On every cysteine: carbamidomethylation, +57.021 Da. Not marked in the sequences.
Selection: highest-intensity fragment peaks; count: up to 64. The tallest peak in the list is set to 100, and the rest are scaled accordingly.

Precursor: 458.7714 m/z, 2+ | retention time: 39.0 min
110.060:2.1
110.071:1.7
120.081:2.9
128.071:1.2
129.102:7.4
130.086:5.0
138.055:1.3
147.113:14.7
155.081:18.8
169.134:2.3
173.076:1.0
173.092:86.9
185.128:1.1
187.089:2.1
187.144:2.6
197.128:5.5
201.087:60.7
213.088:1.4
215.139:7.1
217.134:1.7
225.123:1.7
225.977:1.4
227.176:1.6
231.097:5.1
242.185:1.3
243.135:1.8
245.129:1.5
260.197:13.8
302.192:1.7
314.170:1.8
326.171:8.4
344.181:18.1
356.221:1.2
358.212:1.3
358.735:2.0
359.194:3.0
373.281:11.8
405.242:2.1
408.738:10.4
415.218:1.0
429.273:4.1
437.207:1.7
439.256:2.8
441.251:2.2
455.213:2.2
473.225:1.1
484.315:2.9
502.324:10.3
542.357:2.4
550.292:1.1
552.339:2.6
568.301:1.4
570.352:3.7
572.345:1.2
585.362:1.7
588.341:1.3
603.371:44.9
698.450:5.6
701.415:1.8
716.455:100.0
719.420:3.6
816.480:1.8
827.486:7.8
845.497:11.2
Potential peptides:
  AELTELLK, probability 99%
Mods: none
Chemical formula: C41H73N9O14
Theoretical neutral mass: 915.5277 Da
Precursor error: +0.6 ppm
Explained intensity: 83%
Bonds covered: 7 of 7
Measured neutral mass: 915.528 Da
Peaks accounted for:
* 716.46 = y6
* 173.09 = a2
* 201.09 = b2
* 603.37 = y5
* 344.18 = ELT internal
* 147.11 = y1
* 260.20 = y2
* 373.28 = y3
* 845.50 = y7
* 502.32 = y4
* 326.17 = ELT-H2O internal
* 827.49 = y7-H2O
* 129.10 = y1-H2O
* 215.14 = LT internal
* 698.45 = y6-H2O
* 197.13 = LT-H2O internal
* 231.10 = TE internal
* 130.09 = y1-NH3
* 484.32 = y4-H2O
* 187.14 = LT-CO internal
* 358.74 = y6++
* 314.17 = b3
* 243.14 = EL internal
* 302.19 = y5++
* 225.12 = EL-H2O internal
* 585.36 = y5-H2O
* 227.18 = LL internal
* 213.09 = TE-H2O internal
* 242.19 = y2-H2O
* 473.23 = ELTE internal
* 415.22 = b4

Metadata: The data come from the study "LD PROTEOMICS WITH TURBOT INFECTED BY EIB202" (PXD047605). Species sampled: Scophthalmus maximus. Experimental condition: material: liver lipid droplets; time: 48 hours post-injection; treatment: PBS injection (control). enzyme=trypsin. The fragmentation method was HCD, and the measurements were made on Q Exactive HF.